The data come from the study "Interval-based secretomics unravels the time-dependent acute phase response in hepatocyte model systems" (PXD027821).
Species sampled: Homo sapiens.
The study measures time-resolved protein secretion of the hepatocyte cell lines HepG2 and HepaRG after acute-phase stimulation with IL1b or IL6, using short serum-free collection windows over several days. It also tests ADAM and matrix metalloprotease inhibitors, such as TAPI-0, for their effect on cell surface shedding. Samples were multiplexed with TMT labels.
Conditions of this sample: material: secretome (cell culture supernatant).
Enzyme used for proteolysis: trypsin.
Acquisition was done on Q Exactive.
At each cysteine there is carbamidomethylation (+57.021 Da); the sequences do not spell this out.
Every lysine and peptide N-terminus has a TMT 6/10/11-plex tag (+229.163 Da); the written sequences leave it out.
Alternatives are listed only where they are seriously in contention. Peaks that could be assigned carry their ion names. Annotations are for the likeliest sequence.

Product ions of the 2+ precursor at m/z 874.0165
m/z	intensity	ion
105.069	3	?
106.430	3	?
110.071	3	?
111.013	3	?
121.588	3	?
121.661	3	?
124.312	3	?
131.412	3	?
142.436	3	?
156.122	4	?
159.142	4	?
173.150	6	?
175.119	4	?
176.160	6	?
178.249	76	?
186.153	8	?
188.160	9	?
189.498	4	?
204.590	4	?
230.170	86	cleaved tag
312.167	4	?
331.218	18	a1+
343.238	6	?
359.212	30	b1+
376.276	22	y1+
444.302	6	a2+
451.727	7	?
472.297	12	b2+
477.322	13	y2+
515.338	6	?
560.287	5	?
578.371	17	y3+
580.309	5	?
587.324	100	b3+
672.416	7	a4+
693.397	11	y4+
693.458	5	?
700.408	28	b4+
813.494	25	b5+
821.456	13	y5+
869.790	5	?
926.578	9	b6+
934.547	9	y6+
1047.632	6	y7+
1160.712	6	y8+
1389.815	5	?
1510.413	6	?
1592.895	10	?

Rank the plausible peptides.
ELDILLQDTTK - 99%

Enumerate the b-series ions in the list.
b1, b2, b3, b4, b5 and b6.

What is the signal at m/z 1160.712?
m/z 1160.712 is identified as y8+, representing the last 8 residues (ILLQDTTK), charge 1+.